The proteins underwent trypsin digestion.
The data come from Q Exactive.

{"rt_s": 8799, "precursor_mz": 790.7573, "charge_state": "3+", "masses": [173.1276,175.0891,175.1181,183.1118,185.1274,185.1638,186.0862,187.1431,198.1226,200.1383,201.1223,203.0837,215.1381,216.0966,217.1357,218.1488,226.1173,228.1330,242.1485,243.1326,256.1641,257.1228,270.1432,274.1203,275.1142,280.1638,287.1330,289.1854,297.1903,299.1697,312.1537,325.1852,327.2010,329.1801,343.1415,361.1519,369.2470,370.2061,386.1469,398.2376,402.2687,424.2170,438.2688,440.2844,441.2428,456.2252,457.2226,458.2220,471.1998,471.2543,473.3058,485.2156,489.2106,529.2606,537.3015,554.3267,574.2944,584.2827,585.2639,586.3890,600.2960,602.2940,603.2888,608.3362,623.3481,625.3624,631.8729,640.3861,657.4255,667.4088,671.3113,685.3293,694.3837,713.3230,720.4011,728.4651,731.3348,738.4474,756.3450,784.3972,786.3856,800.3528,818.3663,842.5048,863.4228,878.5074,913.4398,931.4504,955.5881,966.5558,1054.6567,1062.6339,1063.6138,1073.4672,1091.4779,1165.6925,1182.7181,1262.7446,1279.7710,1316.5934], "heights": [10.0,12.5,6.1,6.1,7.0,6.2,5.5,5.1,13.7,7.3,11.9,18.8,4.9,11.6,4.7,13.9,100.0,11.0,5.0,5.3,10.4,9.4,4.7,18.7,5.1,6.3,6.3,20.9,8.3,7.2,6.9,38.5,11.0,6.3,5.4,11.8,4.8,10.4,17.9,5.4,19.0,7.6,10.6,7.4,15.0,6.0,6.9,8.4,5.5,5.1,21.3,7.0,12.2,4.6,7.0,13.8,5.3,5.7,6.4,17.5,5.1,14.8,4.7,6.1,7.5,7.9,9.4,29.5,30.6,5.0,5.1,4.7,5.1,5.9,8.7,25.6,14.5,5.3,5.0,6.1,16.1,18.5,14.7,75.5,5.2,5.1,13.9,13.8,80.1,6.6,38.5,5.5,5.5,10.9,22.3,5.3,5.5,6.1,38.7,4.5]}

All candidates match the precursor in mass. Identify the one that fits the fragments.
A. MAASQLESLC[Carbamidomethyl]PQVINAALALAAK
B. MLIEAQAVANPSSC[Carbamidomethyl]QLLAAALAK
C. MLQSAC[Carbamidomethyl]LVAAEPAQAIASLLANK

The peptide is MAASQLESLC[Carbamidomethyl]PQVINAALALAAK (A). Matched b and y ions: 24 for A, 4 for B and 0 for C.

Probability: 0.99
What each peak is: 175.0891 = a2, 185.1274 = int. AL, 186.0862 = int. NA, 198.1226 = int. PQ-CO, 200.1383 = y2-H2O, 201.1223 = y2-NH3, 203.0837 = b2, 215.1381 = int. LE-CO, 216.0966 = int. SQ, 218.1488 = y2, 226.1173 = int. PQ, 228.1330 = int. QV, 242.1485 = int. QL, 243.1326 = int. LE, 256.1641 = int. AAL, 257.1228 = int. NAA, 274.1203 = b3, 287.1330 = int. ASQ, 289.1854 = y3, 299.1697 = int. INA, 325.1852 = int. PQV, 327.2010 = int. VIN, 329.1801 = int. SQL, 343.1415 = b4-H2O, 361.1519 = b4, 369.2470 = int. ALAL, 370.2061 = int. INAA, 386.1469 = int. C[Carbamidomethyl]PQ, 398.2376 = int. VINA, 402.2687 = y4, 438.2688 = int. PQVI, 458.2220 = int. SQLE, 471.1998 = b5-H2O, 473.3058 = y5, 485.2156 = int. C[Carbamidomethyl]PQV, 489.2106 = b5, 574.2944 = a6, 584.2827 = b6-H2O, 585.2639 = b6-NH3, 586.3890 = y6, 602.2940 = b6, 623.3481 = int. PQVINA, 631.8729 = y13-NH3²⁺, 640.3861 = y13²⁺, 657.4255 = y7, 713.3230 = b7-H2O, 720.4011 = y14²⁺, 728.4651 = y8, 731.3348 = b7, 800.3528 = b8-H2O, 818.3663 = b8, 842.5048 = y9, 913.4398 = b9-H2O, 931.4504 = b9, 955.5881 = y10, 1054.6567 = y11, 1073.4672 = b10-H2O, 1091.4779 = b10, 1165.6925 = y12-NH3, 1182.7181 = y12, 1262.7446 = y13-NH3, 1279.7710 = y13, 1316.5934 = b12